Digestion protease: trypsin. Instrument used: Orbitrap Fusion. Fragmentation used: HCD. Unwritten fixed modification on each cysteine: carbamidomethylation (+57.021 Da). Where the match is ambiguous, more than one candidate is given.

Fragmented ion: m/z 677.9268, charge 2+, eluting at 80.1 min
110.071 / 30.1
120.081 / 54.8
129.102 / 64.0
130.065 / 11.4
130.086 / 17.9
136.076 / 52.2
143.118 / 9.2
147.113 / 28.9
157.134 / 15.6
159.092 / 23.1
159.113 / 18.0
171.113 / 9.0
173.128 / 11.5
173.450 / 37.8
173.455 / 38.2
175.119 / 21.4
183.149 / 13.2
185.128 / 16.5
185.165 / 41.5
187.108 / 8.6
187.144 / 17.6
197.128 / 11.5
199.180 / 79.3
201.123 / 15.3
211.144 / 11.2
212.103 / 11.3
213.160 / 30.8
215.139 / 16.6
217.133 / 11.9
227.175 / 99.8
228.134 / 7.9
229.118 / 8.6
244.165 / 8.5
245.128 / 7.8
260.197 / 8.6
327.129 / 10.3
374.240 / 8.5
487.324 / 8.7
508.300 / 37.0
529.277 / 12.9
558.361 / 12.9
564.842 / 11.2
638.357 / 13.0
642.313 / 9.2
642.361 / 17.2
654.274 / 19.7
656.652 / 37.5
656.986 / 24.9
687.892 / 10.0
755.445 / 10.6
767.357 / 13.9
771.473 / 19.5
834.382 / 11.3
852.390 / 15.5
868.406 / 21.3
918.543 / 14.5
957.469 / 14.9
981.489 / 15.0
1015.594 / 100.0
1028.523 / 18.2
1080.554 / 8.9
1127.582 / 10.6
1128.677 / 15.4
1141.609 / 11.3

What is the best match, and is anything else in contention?
1) IIIPFNVAILGGK (confidence 99%)

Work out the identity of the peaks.
1015.59 y10 | 227.18 b2 | 199.18 a2 | 129.10 y1-H2O | 120.08 imm F | 508.30 y10²⁺ | 147.11 y1 | 771.47 y8 | 130.09 y1-NH3 | 642.36 int. PFNVAI | 1128.68 y11 | 918.54 y9 | 558.36 y6 | 529.28 int. PFNVA | 564.84 y11²⁺ | 487.32 y5 | 187.11 y2-NH3 | 374.24 y4 | 228.13 int. LGG

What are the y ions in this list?
y1, y4, y5, y6, y8, y9, y10 and y11.

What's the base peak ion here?
m/z 1015.594 is due to y10, that is, the last 10 residues (PFNVAILGGK), charge 1+.

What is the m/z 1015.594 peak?
The peak at m/z 1015.594 is y10: the last 10 residues (PFNVAILGGK), charge 1+.

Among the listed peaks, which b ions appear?
b2.